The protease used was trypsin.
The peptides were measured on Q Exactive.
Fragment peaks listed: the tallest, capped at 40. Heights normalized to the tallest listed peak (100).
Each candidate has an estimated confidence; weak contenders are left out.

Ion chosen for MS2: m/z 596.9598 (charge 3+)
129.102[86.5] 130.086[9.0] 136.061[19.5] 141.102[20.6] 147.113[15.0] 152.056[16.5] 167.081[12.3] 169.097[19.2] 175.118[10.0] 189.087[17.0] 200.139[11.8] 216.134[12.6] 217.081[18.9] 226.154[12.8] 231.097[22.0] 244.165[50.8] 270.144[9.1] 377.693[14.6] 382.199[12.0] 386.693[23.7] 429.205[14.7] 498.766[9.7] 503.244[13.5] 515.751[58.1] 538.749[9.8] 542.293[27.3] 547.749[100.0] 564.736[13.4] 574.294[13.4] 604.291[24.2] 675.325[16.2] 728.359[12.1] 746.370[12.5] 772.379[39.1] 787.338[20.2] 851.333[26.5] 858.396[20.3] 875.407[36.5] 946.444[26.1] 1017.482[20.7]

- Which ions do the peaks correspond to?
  {"b2-NH3": 169.097, "y2": 231.097, "PAT internal": 270.144, "y8-H2O++": 377.693, "y8++": 386.693, "y5": 503.244, "PATGSK internal": 542.293, "y6": 604.291, "y7": 675.325, "b8-H2O": 728.359, "b8": 746.370, "y8": 772.379, "b9": 875.407, "b10": 946.444, "b11": 1017.482}

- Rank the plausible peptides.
  KGEGTTATEAAPATGSKPD [very high, 99%]

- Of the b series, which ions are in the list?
  b8, b9, b10 and b11.